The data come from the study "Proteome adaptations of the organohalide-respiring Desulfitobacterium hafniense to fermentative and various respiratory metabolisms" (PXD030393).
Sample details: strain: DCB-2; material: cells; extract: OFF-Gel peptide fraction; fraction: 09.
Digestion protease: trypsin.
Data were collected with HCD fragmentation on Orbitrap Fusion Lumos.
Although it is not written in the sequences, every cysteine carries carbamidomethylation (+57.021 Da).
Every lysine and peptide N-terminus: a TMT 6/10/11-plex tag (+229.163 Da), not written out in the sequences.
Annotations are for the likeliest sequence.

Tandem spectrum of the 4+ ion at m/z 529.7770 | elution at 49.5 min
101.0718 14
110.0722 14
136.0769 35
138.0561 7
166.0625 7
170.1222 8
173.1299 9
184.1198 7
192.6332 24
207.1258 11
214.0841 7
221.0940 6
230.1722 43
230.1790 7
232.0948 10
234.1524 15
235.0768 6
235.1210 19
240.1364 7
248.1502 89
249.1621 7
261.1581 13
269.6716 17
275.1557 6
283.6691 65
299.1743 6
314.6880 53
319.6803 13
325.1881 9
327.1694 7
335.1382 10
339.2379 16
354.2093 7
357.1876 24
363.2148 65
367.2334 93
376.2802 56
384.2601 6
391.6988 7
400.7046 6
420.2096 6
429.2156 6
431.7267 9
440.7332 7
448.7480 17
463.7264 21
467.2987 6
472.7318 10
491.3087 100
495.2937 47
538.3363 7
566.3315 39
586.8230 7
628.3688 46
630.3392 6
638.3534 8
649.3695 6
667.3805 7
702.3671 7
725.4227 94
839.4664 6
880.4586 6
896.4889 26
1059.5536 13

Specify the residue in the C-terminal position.
Lysine, written K.

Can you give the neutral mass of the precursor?
2115.079 Da, from (m/z − 1.00728) × 4.

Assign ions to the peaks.
376.2802	y1 +K
491.3087	y2 +D
628.3688	y3 +H
314.6880	y3++
725.4227	y4 +P
363.2148	y4++
839.4664	y5 +N
896.4889	y6 +G
448.7480	y6++
1059.5536	y7 +Y
586.8230	y8++ +L
630.3392	y9++ +S
702.3671	y11++ +SG
367.2334	b1 +H
184.1198	b1++
495.2937	b2 +Q
248.1502	b2++
566.3315	b3 +A
283.6691	b3++
357.1876	b4++ +M[+15.9949]
400.7046	b5++ +S
429.2156	b6++ +G
472.7318	b7++ +S
354.2093	y4-H2O++
275.1557	b3-NH3++
649.3695	b4-CH4SO
391.6988	b5-H2O++
420.2096	b6-H2O++
880.4586	b7-CH4SO
463.7264	b7-H2O++
339.2379	a1
467.2987	a2
538.3363	a3
207.1258	int PH-CO
214.0841	int SGS-H2O
221.0940	int YG
232.0948	int SGS
235.0768	int M[+15.9949]S
235.1210	int PH
335.1382	int YGN
101.0718	imm. Q
110.0722	imm. H
136.0769	imm. Y
230.1722	tag ion

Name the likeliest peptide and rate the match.
HQAM[+15.9949]SGSLYGNPHDK
Probability correct: 99%

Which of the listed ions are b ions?
b1, b2, b3, b4, b5, b6 and b7.

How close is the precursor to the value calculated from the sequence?
From the calculated m/z, 529.7716, an error of +10.2 ppm follows.

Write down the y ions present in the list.
y1, y2, y3, y4, y5, y6, y7, y8, y9 and y11.